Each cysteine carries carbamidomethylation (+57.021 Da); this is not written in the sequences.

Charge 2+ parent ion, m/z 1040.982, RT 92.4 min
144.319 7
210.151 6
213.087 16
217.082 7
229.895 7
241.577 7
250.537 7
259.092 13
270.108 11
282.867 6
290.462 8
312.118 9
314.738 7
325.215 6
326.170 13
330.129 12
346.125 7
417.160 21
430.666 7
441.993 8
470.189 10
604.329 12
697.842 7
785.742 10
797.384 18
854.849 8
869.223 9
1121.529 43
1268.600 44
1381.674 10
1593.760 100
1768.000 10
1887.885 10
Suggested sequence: ASEEAPDLFGEEEASSTLAK, 0.90
PTMs: none | Calculated monoisotopic mass: 2079.9484 Da | Bonds covered: 5 of 19 | Protein: Sorting nexin-2 (SNX1, A0A671UAB7) | Residues whose order the peaks leave open: A1-E4, P6-D7, G10-K20
Annotation:
y11: 1121.529
y12: 1268.600
y13: 1381.674
y15: 1593.760
y15++: 797.384
b4: 417.160
b3-H2O: 270.108
b5-H2O: 470.189
internal-PD: 213.087
internal-SE: 217.082
internal-EE: 259.092
internal-EEA-H2O: 312.118
internal-PDL: 326.170
internal-EEA: 330.129
internal-SEE: 346.125

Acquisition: Organism: Sparus aurata. The sample: material: skin mucus; treatment: hypoxia. Proteins were digested with trypsin. Recorded on Q Exactive.